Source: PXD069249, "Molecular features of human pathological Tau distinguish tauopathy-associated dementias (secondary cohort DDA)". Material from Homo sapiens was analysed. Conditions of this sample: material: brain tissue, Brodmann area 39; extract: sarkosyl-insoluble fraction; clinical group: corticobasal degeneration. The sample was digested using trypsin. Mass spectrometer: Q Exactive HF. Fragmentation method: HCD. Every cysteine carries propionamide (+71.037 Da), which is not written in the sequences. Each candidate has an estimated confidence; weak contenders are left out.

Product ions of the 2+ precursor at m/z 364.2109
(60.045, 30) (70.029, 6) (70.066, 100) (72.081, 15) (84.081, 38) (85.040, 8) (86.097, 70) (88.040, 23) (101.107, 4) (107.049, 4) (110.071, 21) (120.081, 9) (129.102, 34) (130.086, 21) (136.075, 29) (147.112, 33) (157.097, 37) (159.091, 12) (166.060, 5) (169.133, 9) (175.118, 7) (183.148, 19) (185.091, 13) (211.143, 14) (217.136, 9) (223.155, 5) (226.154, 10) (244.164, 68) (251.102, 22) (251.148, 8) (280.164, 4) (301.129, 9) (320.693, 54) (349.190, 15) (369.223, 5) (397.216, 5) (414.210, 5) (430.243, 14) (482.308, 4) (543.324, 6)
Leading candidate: AVTSPPR
Estimated confidence: 0.40
Not ruled out: SASLPPR [0.15]
Another sequence also explains some of the peaks.
Observed mass: 726.407 Da
Peaks accounted for (top candidate):
mz,ion
70.066,P immonium
244.164,a3+
60.045,S immonium
72.081,V immonium
175.118,y1+
369.223,y3+